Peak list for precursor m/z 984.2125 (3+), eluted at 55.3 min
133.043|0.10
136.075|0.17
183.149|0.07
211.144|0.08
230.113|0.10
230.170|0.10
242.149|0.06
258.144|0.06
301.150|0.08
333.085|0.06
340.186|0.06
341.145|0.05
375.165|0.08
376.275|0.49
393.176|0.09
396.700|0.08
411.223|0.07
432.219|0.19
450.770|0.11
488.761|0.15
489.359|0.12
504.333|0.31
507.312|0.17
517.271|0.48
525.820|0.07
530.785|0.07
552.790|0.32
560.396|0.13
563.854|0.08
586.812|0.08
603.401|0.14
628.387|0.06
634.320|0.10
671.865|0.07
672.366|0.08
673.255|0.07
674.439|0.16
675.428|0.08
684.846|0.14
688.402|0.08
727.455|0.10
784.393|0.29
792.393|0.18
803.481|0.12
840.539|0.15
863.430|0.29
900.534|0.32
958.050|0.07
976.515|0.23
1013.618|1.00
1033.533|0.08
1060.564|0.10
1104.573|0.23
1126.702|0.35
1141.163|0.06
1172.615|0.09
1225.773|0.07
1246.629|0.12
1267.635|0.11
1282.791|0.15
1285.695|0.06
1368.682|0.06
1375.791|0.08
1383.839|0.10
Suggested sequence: [TMT6plex]-M[Oxidation]ANMVALGAYTQATGVLPLEAVQK[TMT6plex] (more likely than not); else [TMT6plex]-MANM[Oxidation]VALGAYTQATGVLPLEAVQK[TMT6plex] (less likely)
Positional isomers that this scan does not fully resolve.
Source protein: 2-oxoacid:ferredoxin oxidoreductase subunit gamma (DQK91_04195, A0A6P1ZJW5) | Taxon: Oceanidesulfovibrio marinus | Precursor neutral mass: 2949.616 Da
Marked peaks, assuming the first:
136.075	Imm-Y
183.149	LP-CO internal
211.144	LP internal
230.113	TQ internal
230.170	whole tag
242.149	ALG internal
258.144	TGV internal
301.150	TQA internal
340.186	PLE internal
375.165	YTQ-H2O internal
376.275	y1
393.176	YTQ internal
411.223	PLEA internal
504.333	y2
507.312	y7²⁺
563.854	y8²⁺
603.401	y3
674.439	y4
792.393	b5
803.481	y5
863.430	b6
976.515	b7
1013.618	y7
1033.533	b8
1104.573	b9
1126.702	y8
1225.773	y9
1267.635	b10
1282.791	y10
1368.682	b11
1383.839	y11

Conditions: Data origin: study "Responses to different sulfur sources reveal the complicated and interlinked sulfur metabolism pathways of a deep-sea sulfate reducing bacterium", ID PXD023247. The biological material was derived from Oceanidesulfovibrio marinus. Conditions of this sample: run type: fraction series; strain: CS1; material: cells. Cleavage enzyme: trypsin. Acquired on Q Exactive Plus with HCD.